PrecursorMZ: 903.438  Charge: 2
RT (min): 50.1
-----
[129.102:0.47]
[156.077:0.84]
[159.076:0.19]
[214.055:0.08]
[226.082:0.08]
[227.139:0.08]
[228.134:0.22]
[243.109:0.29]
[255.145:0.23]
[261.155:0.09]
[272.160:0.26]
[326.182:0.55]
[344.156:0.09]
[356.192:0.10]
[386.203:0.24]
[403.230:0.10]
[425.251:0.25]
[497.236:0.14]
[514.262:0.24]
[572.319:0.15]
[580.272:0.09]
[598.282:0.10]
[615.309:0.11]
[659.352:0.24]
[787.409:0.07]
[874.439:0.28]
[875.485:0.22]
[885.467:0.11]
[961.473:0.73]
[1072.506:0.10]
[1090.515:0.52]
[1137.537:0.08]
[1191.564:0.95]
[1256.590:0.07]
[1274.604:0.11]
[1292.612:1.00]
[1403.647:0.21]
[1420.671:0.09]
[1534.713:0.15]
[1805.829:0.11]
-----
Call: SALNQTTESSQSFVAVH
P(correct): 99%
Not ruled out: none
Modifications: none | Chemical formula: C76H120N22O29 | Monoisotopic mass: 1804.8592 Da
Identified fragments:
* 156.077 = y1
* 255.145 = y2
* 326.182 = y3
* 425.251 = y4
* 572.319 = y5
* 659.352 = y6
* 787.409 = y7
* 874.439 = y8
* 961.473 = y9
* 1090.515 = y10
* 1191.564 = y11
* 1292.612 = y12
* 1420.671 = y13
* 1534.713 = y14
* 159.076 = b2
* 272.160 = b3
* 386.203 = b4
* 514.262 = b5
* 615.309 = b6
* 1072.506 = y10-H2O
* 1274.604 = y12-H2O
* 1403.647 = y13-NH3
* 497.236 = b5-NH3
* 598.282 = b6-NH3
* 228.134 = internal LN
* 243.109 = internal NQ
* 344.156 = internal NQT
* 356.192 = internal LNQ

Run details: Species in the dataset: Homo sapiens and Human immunodeficiency virus 1. Recorded for this sample: strain: CD4.221-C*12:02; material: B lymphoblastoid cells; treatment: HIV-1 NL4-3 PolV472A infection; genotype: virus Pol V472A mutant; time: 3 days post infection; extract: HLA class I peptides (W6/32 immunoprecipitation); fraction: even fraction pool. The peptides were analyzed without enzymatic digestion. MS/MS acquired on Q Exactive HF.